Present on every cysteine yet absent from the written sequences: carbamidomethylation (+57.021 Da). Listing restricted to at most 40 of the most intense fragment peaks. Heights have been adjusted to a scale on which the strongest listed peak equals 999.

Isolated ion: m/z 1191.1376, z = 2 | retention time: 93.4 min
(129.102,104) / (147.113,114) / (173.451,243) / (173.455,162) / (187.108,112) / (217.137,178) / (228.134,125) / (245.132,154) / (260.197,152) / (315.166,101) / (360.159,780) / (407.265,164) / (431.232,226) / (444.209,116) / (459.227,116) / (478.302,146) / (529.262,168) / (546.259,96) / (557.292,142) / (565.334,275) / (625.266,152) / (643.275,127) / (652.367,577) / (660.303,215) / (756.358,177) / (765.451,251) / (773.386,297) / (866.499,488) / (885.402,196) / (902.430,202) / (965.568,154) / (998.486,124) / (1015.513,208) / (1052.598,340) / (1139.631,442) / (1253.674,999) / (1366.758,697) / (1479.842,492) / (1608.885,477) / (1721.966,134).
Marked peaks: y(1) = 147.11, y(2) = 260.20, y(3) = 407.27, y(4) = 478.30, y(5) = 565.33, y(6) = 652.37, y(7) = 765.45, y(8) = 866.50, y(9) = 965.57, y(10) = 1052.60, y(11) = 1139.63, y(12) = 1253.67, y(13) = 1366.76, y(14) = 1479.84, y(15) = 1608.89, y(16) = 1721.97, b(2) = 245.13, b(3) = 360.16, b(4) = 459.23, b(5) = 546.26, b(6) = 660.30, b(7) = 773.39, b(8) = 902.43, b(9) = 1015.51, y(1)-H2O = 129.10, b(6)-NH3 = 643.28, b(7)-NH3 = 756.36, b(8)-NH3 = 885.40, b(9)-NH3 = 998.49, a(2) = 217.14, a(4) = 431.23, VS internal = 187.11, NL internal = 228.13, SNL internal = 315.17, SNLE internal = 444.21
Putative peptide: IMDVSNLELLNSSVTLSSAFLK, 99%
Calculated monoisotopic mass: 2380.2560 Da | Mass error: +2.0 ppm | Cleavages seen: 20 of 21 | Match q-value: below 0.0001 | Source protein: AAA family ATPASE (SMUL_0194, A0AA86AJ31) | Position in protein: 89-110 | Protein's organism: Sulfurospirillum multivorans | Residues the ladder does not order: I1-M2

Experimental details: Species in the dataset: Sulfurospirillum multivorans and Sulfurospirillum cavolei NBRC 109482. Experimental condition: material: cells; extract: crude extract, short SDS gel cleanup. Peptides were generated by digestion with trypsin. Fragment spectra were generated by HCD and measured on Orbitrap Fusion.